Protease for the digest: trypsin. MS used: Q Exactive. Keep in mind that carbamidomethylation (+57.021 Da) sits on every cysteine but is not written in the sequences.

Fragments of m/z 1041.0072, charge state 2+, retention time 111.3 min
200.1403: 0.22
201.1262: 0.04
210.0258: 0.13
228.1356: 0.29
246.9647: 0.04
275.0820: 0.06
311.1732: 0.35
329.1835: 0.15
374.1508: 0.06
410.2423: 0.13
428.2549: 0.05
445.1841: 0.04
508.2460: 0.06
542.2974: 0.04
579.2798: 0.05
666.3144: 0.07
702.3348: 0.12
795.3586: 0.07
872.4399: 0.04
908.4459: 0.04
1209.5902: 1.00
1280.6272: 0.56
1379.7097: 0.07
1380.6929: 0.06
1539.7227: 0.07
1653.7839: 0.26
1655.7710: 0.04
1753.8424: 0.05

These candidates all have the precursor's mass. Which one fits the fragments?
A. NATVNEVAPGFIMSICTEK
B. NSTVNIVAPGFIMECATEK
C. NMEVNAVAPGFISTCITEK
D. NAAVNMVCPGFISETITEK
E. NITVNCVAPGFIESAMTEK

Select E (NITVNCVAPGFIESAMTEK).

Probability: 0.99
Interpreted peaks:
m/z 508.2460: y4
m/z 579.2798: y5
m/z 666.3144: y6
m/z 795.3586: y7
m/z 908.4459: y8
m/z 1209.5902: y11
m/z 1280.6272: y12
m/z 1379.7097: y13
m/z 1539.7227: y14
m/z 1653.7839: y15
m/z 228.1356: b2
m/z 329.1835: b3
m/z 428.2549: b4
m/z 542.2974: b5
m/z 702.3348: b6
m/z 872.4399: b8
m/z 311.1732: b3-H2O
m/z 410.2423: b4-H2O
m/z 200.1403: a2
m/z 201.1262: internal TV
m/z 275.0820: internal NC
m/z 374.1508: internal VNC